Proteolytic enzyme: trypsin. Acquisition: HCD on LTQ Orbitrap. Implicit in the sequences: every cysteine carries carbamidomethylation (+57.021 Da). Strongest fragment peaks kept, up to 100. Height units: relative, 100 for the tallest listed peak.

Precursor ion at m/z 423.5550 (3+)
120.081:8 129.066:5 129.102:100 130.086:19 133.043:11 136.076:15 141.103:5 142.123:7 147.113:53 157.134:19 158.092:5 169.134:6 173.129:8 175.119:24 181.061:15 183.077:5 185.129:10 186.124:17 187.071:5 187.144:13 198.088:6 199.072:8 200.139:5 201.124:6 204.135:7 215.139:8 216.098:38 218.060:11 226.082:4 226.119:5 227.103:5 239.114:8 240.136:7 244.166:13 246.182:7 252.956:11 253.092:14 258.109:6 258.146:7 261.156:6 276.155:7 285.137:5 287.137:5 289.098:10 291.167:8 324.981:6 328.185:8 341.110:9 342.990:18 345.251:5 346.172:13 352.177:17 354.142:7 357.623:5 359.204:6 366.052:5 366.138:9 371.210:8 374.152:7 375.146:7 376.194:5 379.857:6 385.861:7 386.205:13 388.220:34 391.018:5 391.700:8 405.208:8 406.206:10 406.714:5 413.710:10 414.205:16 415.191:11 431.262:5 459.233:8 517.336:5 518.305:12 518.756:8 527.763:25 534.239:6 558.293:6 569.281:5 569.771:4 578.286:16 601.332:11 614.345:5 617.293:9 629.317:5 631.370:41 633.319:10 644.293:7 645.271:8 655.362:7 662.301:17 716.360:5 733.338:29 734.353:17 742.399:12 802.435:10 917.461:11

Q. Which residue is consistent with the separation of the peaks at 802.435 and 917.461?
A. The gap is 115.026, which matches aspartate (D), residue mass 115.027.

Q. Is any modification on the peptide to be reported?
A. None.

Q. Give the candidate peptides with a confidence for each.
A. LTHDFHTNKR - very strong

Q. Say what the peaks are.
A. 120.08 Imm-F | 158.09 y1-NH3 | 175.12 y1 | 187.14 a2 | 215.14 b2 | 328.19 y5²⁺ | 352.18 y8³⁺ | 385.86 y9³⁺ | 459.23 y7²⁺ | 518.31 y4 | 518.76 y8-H2O²⁺ | 527.76 y8²⁺ | 569.28 y9-H2O²⁺ | 569.77 y9-NH3²⁺ | 578.29 y9²⁺ | 655.36 y5 | 733.34 b6-H2O | 802.44 y6 | 917.46 y7